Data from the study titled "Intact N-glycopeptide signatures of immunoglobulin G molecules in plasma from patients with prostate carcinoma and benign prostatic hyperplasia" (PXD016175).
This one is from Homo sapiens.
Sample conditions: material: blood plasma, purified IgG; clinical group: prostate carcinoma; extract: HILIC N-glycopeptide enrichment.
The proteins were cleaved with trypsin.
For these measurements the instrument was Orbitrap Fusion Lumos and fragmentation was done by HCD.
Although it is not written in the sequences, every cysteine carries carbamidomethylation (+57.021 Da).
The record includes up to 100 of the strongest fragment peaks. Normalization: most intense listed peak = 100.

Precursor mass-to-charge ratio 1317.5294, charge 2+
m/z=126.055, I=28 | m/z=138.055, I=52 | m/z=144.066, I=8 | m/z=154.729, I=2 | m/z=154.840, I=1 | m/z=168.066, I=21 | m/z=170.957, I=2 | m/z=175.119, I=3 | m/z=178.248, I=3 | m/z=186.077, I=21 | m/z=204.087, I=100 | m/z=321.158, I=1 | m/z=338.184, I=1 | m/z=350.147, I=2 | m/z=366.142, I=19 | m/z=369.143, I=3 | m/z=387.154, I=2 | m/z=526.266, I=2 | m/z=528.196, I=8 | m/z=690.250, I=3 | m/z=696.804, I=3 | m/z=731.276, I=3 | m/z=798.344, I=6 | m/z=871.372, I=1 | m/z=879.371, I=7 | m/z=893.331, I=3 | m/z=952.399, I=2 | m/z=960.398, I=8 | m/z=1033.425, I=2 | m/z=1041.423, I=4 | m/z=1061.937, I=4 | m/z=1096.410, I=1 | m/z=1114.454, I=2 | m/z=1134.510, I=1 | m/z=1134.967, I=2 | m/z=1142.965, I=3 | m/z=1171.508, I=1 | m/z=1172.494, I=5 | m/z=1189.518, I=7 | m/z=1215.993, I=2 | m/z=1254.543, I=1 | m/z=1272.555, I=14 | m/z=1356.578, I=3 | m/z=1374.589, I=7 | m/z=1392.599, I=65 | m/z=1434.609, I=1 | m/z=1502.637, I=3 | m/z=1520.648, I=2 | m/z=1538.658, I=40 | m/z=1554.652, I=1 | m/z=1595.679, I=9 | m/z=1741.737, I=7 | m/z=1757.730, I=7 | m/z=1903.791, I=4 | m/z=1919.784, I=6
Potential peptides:
* EEQYN(+1444.53)STYR (strong, 90%)
Mods: an N-glycan of composition HexNAc4Hex3Fuc1 on N5
Chemical formula: C106H164N18O59
Theoretical neutral mass: 2633.0386 Da
Intensity explained: 79%
Backbone bonds with an ion: 4 of 8
Precursor neutral mass: 2633.044 Da
Residues the ladder does not order: E1-Q3, Y4-N5, S6-T7
Ions assigned:
  204.087 HexNAc
  1392.599 Y1
  138.055 HexNAc fragment
  1538.658 Y1+Fuc
  186.077 HexNAc-H2O
  168.066 HexNAc-2H2O
  366.142 HexHexNAc
  1595.679 Y2
  960.398 Y4++
  144.066 HexNAc fragment
  528.196 Hex2HexNAc
  879.371 Y3++
  1189.518 Y0
  1757.730 Y3
  1741.737 Y2+Fuc
  798.344 Y2++
  1919.784 Y4
  1041.423 Y5++
  369.143 b3-H2O
  696.804 Y1++
  175.119 y1
  526.266 y4
  387.154 b3
  871.372 Y2+Fuc++
  338.184 y2
  321.158 y2-NH3